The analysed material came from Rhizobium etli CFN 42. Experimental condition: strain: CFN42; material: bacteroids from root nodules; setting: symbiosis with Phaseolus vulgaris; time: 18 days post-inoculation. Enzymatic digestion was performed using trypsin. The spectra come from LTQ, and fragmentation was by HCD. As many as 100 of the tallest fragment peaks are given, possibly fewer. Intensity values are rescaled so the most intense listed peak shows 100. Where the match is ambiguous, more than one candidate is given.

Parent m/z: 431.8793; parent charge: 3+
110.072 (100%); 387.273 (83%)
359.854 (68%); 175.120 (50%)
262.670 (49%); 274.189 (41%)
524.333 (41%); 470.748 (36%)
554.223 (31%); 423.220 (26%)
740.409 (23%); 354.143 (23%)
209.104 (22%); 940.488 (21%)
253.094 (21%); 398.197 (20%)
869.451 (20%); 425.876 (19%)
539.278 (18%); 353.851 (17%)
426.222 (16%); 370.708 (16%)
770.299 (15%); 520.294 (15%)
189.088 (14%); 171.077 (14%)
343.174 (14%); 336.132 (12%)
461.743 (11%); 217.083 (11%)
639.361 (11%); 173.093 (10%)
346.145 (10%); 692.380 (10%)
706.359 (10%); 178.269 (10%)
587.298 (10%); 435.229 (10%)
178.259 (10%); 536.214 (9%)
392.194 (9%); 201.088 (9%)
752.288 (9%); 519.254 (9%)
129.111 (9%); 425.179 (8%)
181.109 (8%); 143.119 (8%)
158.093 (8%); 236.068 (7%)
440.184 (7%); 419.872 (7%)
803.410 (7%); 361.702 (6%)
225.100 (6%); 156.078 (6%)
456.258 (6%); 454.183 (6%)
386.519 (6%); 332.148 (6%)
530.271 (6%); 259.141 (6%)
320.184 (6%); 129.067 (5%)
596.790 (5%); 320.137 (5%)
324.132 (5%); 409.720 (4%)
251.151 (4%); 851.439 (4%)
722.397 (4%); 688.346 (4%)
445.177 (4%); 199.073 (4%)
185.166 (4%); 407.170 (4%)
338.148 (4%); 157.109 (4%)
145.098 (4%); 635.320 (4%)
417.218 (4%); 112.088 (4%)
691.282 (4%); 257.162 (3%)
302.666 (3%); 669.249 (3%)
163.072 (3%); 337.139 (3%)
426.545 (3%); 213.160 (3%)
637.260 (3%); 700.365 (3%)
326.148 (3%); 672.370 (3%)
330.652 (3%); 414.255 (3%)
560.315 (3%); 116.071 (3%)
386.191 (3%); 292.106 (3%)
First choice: TDHAETDHLVR [confident]
Modifications: none
Chemical formula: C53H84N18O20
Intensity explained: 76%
Backbone bonds with an ion: 10 of 10
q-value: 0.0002
Neutral mass: 1292.616 Da
Order taken from the database: none
Identified fragments: H immonium (110.07); R-NH3 immonium (112.09); y1-H2O (157.11); y1-NH3 (158.09); int(AE-CO) (173.09); y1 (175.12); int(HA-CO) (181.11); int(LV-CO) (185.17); a2 (189.09); b2-H2O (199.07); int(AE) (201.09); int(HA) (209.10); int(LV) (213.16); b2 (217.08); int(DH-CO) (225.10); int(HL) (251.15); int(DH) (253.09); y2-NH3 (257.16); y4²⁺ (262.67); y2 (274.19); int(HAE-H2O) (320.14); y5²⁺ (320.18); int(DHA) (324.13); a3 (326.15); b3-H2O (336.13); int(HAE) (338.15); b3 (354.14); y9³⁺ (359.85); y6-H2O²⁺ (361.70); y6²⁺ (370.71); y3 (387.27); y10³⁺ (398.20); b4-H2O (407.17); b4 (425.18); prec-H2O³⁺ (425.88); y7-H2O²⁺ (426.22); y7²⁺ (435.23); b8-H2O²⁺ (445.18); b8²⁺ (454.18); y8-H2O²⁺ (461.74); y8²⁺ (470.75); y4 (524.33); y9-H2O²⁺ (530.27); b5-H2O (536.21); y9²⁺ (539.28); b5 (554.22); y10²⁺ (596.79); b6-H2O (637.26); y5 (639.36); y6-H2O (722.40); y6 (740.41); b7-H2O (752.29); b7 (770.30); y7-H2O (851.44); y7 (869.45); y8 (940.49)